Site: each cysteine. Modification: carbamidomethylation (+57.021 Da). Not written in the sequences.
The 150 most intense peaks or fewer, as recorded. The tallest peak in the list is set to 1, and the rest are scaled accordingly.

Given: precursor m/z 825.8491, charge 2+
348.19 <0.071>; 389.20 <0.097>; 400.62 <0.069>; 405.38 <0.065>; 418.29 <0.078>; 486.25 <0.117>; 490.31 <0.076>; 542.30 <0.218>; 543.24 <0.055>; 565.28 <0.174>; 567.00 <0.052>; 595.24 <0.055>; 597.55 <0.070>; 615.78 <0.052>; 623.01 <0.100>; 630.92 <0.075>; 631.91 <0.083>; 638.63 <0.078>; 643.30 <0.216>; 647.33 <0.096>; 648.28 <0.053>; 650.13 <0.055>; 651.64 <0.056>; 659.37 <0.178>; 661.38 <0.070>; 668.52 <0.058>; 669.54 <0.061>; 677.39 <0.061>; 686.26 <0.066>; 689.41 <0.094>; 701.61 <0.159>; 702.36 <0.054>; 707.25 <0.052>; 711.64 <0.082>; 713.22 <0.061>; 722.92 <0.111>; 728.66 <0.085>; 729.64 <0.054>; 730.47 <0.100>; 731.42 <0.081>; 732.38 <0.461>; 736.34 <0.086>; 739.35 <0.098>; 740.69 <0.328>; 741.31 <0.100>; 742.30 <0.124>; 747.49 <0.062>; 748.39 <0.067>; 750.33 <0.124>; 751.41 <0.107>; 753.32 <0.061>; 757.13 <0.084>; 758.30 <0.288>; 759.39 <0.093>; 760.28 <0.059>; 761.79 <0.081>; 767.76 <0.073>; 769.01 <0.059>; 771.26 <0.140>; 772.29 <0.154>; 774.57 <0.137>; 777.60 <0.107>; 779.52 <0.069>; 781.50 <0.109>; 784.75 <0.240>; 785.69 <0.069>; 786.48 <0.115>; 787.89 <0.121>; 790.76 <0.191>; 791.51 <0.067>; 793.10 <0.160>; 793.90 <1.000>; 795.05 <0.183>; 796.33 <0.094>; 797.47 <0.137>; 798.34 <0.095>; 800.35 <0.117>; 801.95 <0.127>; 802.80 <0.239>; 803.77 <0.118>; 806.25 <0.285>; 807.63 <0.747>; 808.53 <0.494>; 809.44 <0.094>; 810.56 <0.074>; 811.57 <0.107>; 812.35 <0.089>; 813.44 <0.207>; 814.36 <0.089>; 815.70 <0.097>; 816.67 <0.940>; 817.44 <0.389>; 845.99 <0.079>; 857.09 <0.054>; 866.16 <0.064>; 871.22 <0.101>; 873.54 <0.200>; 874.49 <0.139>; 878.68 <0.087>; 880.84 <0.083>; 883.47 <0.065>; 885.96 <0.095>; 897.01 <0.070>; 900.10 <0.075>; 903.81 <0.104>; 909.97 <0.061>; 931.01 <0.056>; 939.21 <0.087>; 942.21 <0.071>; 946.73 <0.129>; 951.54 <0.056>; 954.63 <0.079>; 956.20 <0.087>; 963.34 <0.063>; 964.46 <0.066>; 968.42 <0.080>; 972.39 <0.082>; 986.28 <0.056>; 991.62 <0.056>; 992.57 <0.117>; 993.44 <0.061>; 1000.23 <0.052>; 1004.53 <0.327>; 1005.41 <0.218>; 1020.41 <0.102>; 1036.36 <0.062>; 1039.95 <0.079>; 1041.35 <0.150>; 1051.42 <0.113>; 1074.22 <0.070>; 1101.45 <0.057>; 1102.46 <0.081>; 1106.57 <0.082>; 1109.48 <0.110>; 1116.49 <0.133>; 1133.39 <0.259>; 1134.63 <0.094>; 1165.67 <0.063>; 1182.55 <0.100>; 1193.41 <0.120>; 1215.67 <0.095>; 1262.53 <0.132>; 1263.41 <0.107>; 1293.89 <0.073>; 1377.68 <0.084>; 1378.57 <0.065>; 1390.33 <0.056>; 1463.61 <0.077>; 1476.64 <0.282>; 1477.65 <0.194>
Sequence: GLW(+31.99)EEMDDTHMVR (90%)
Modifications: dioxidation on W3
Molecular formula: C68H103N19O25S2
Cleavages seen: 12 of 12
Observed mass: 1649.684 Da
Residues the ladder does not order: none
Peaks accounted for: y3 = 405.38, y4 = 542.30, y5 = 643.30, y6 = 758.30, y7 = 873.54, y8 = 1004.53, y9 = 1133.39, y10 = 1262.53, y10^2+ = 631.91, y11^2+ = 740.69, y12^2+ = 797.47, b3 = 389.20, b5 = 647.33, b9 = 1109.48, b11 = 1377.68, b12 = 1476.64, y9-NH3 = 1116.49, y11-NH3 = 1463.61, a4 = 490.31, precursor-H2O^2+ = 816.67, y4 isotope = 543.24, b5 isotope = 648.28, y6 isotope = 759.39, y7 isotope = 874.49, y8 isotope = 1005.41, y10 isotope = 1263.41, b11 isotope = 1378.57, b12 isotope = 1477.65

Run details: The sample material stems from Ceratopteris richardii. Sample conditions: run type: fraction series; material: frond extract; extract: native extract, size exclusion chromatography. Digestion was done with trypsin. Mass spectrometer used: Orbitrap Fusion. Fragment masses are of low resolution, good to about 0.5 m/z.